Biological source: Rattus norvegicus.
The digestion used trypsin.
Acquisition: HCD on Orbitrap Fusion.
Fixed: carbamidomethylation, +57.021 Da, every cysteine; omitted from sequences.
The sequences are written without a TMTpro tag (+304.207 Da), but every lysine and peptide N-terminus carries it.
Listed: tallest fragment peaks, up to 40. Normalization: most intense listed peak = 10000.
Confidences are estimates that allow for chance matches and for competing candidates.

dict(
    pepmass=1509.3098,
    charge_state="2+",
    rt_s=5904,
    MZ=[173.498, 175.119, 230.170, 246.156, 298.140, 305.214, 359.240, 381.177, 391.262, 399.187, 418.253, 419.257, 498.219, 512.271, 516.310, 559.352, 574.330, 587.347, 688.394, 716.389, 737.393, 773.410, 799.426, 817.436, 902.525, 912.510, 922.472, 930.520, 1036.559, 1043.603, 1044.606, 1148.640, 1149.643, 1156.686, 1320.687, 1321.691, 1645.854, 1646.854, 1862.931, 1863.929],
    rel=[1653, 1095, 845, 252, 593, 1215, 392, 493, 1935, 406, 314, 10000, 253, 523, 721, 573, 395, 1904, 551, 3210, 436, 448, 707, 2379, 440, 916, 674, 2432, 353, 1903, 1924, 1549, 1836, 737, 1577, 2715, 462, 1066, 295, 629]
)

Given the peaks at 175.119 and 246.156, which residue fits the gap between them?
Subtraction gives 71.037, which matches the residue mass of alanine (A) (71.037).

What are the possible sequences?
NPAETLLLSEPLDGDLLGQYSQLAR
Confidence: very strong
Also possible: nothing close

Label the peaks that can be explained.
419.257 -> b1, 716.389 -> b4, 930.520 -> b6, 817.436 -> b5, 391.262 -> a1, 1044.606 -> b7 iso1, 587.347 -> b3, 1043.603 -> b7, 1149.643 -> y10 iso1, 1320.687 -> y12, 1148.640 -> y10, 305.214 -> whole tag, 175.119 -> y1, 912.510 -> b6-H2O, 1156.686 -> b8, 516.310 -> b2, 799.426 -> b5-H2O, 922.472 -> y8, 298.140 -> internal PAE, 559.352 -> a3, 688.394 -> a4, 512.271 -> internal PAETL, 1645.854 -> y15, 902.525 -> a6, 737.393 -> y6, 399.187 -> internal PAET, 574.330 -> y5, 359.240 -> y3, 498.219 -> internal PLDGD, 246.156 -> y2

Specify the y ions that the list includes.
y1, y2, y3, y5, y6, y8, y10, y12 and y15.

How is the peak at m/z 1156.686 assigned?
m/z 1156.686 corresponds to b8, i.e. the first 8 residues (NPAETLLL), charge 1+.

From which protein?
Deaminated glutathione amidase (Nit1, Q7TQ94), residues 95 to 119.

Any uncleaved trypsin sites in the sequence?
No, none.